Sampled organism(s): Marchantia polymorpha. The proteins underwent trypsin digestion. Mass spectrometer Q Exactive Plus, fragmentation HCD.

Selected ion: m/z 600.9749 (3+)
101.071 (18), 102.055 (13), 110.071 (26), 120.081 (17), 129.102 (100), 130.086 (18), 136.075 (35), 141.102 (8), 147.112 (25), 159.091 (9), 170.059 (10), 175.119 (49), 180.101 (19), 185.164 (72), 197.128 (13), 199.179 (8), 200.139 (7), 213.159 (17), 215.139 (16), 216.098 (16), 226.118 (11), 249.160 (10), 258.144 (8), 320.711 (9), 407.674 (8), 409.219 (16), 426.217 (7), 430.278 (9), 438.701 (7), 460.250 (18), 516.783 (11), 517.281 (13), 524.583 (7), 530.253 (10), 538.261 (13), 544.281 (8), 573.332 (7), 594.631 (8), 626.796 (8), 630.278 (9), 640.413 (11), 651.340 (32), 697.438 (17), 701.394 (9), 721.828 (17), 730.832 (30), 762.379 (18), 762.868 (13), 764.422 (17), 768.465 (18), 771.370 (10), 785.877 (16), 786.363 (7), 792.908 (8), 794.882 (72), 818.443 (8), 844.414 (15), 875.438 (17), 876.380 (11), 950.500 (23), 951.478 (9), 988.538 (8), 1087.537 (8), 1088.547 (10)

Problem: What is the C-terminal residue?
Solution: Arginine, symbol R.

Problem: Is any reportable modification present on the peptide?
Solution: Negative.

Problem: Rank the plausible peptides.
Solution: LVKEEDHGEILEYAR (confidence 0.99)

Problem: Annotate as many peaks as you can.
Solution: 175.12 -> y(1)+; 409.22 -> y(3)+; 538.26 -> y(4)+; 651.34 -> y(5)+; 764.42 -> y(6)+; 950.50 -> y(8)+; 1087.54 -> y(9)+; 544.28 -> y(9)++; 730.83 -> y(12)++; 794.88 -> y(13)++; 844.41 -> y(14)++; 213.16 -> b(2)+; 426.22 -> b(7)++; 721.83 -> y(12)-H2O++; 785.88 -> y(13)-H2O++; 786.36 -> y(13)-NH3++; 185.16 -> a(2)+; 258.14 -> int. KE; 102.06 -> E immonium; 110.07 -> H immonium; 136.08 -> Y immonium; 1088.55 -> y(9)+ 13C

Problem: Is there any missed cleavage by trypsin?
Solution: 1 missed: after K3.

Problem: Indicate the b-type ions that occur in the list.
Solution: b2 and b7.